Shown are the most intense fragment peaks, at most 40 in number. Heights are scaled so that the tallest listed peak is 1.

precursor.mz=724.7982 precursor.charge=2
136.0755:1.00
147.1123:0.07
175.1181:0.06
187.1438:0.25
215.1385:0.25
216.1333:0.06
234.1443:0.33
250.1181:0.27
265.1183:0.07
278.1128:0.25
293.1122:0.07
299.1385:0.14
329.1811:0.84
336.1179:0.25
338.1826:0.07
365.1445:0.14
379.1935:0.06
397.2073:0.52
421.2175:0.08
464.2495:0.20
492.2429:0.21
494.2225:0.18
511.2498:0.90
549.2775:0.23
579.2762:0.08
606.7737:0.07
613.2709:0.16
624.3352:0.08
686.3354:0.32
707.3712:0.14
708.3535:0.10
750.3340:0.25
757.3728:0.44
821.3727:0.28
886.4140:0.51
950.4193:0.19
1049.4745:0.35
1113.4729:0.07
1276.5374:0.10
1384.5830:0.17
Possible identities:
1. GDYYEAHQM(+15.99)YR [99%]
Calculated monoisotopic mass: 1447.5827 Da | Precursor mass error: -0.6 ppm | Explained intensity: 44% | Backbone bonds with an ion: 8 of 10 | Neutral mass: 1447.582 Da | Residues whose order the peaks leave open: G1-D2, Q8-M9
Assigned peaks: imm. Y (136.0755) | y7-CH4SO (886.4140) | y6-CH4SO (757.3728) | y8-CH4SO (1049.4745) | y5-CH4SO (686.3354) | y6 (821.3727) | b3 (336.1179) | y5 (750.3340) | y4-CH4SO (549.2775) | y7 (950.4193) | y4 (613.2709) | y9 (1276.5374) | y3-CH4SO (421.2175) | y8 (1113.4729) | y2 (338.1826) | y1 (175.1181)

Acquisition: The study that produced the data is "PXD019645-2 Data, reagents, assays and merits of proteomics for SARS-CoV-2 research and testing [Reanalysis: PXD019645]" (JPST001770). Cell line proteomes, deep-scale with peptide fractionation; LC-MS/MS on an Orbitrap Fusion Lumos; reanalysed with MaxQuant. Enzyme used for proteolysis: trypsin. Measured on Orbitrap Fusion Lumos.